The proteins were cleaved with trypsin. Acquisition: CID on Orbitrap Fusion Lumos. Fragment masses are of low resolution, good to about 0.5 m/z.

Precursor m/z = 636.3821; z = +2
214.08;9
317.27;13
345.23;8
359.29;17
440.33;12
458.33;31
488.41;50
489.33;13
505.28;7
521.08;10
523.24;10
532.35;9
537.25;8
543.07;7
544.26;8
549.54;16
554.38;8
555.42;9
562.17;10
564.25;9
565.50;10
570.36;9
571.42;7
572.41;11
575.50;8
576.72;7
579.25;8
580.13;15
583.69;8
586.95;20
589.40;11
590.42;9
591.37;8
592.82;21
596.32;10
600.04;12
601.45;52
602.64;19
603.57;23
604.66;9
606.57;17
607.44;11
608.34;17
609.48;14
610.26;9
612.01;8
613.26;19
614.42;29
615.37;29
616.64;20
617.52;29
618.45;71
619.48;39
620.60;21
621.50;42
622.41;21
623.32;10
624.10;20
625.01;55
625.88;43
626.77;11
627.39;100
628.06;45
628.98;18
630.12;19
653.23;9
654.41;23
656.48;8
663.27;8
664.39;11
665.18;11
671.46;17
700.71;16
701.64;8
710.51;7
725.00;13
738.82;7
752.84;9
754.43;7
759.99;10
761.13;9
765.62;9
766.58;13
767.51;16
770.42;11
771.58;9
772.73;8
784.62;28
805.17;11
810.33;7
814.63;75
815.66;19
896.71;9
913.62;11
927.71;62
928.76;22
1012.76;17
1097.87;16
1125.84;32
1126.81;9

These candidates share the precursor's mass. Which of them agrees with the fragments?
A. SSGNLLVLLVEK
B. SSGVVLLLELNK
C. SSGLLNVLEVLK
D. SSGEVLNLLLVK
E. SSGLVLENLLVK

Answer: C
The number of matched b and y ions is 11 for A, 8 for B, 18 for C, 7 for D and 9 for E.

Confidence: 99%
Fragment matches:
| m/z | ion |
|---|---|
| 317.27 | a4 |
| 345.23 | b4 |
| 359.29 | y3 |
| 440.33 | b5-18 |
| 458.33 | b5 |
| 488.41 | y4 |
| 489.33 | y4+i |
| 521.08 | y9^2 |
| 549.54 | y10^2 |
| 554.38 | b6-18 |
| 555.42 | b6-17 |
| 572.41 | b6 |
| 601.45 | y5 |
| 602.64 | y5+i |
| 627.39 | parent-18^2 |
| 654.41 | b7-17 |
| 671.46 | b7 |
| 700.71 | y6 |
| 701.64 | y6+i |
| 766.58 | b8-18 |
| 767.51 | b8-17 |
| 784.62 | b8 |
| 814.63 | y7 |
| 815.66 | y7+i |
| 913.62 | b9 |
| 927.71 | y8 |
| 928.76 | y8+i |
| 1012.76 | b10 |
| 1097.87 | y10 |
| 1125.84 | b11 |
| 1126.81 | b11+i |